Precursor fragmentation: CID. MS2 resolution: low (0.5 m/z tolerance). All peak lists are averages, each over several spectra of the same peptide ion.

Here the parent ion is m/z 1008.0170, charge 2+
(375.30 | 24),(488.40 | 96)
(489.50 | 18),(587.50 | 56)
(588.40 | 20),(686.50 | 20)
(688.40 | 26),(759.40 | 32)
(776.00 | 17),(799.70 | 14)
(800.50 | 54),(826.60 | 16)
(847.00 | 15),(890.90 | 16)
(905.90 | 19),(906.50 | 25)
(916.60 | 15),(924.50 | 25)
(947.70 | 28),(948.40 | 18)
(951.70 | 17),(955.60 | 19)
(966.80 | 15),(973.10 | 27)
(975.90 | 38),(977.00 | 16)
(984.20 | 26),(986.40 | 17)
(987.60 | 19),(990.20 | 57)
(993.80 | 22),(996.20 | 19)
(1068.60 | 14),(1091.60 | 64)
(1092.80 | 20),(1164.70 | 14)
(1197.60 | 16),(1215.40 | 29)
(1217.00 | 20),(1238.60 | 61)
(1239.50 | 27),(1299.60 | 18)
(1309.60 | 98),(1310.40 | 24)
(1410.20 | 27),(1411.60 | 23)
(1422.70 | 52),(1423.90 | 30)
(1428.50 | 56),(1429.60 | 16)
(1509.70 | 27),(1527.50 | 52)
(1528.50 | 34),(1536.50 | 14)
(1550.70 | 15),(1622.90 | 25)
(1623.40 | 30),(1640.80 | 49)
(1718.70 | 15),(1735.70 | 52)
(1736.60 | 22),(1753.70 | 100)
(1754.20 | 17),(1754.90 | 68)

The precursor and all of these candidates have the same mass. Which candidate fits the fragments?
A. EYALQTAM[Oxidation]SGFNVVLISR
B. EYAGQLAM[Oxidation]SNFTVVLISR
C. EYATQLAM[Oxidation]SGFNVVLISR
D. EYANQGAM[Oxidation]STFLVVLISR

Chosen: C (EYATQLAM[Oxidation]SGFNVVLISR). Matched fragment ions of the b and y series: 17 for A, 9 for B, 20 for C and 11 for D.

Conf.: 99%
Fragment matches:
- y3, 375.30
- y4, 488.40
- y4 iso1, 489.50
- y5, 587.50
- y5 iso1, 588.40
- y6, 686.50
- b6-H2O, 688.40
- b7-H2O, 759.40
- y14^2+, 776.00
- y7, 800.50
- y15^2+, 826.60
- b8-H2O, 906.50
- b8, 924.50
- y8, 947.70
- y9-NH3, 987.60
- b10, 1068.60
- y10, 1091.60
- b11-H2O, 1197.60
- b11, 1215.40
- y11, 1238.60
- y11 iso1, 1239.50
- y12, 1309.60
- y12 iso1, 1310.40
- b13-NH3, 1411.60
- y13, 1422.70
- b13, 1428.50
- b13 iso1, 1429.60
- b14-H2O, 1509.70
- b14, 1527.50
- b14 iso1, 1528.50
- y14, 1550.70
- b15, 1640.80
- b16, 1753.70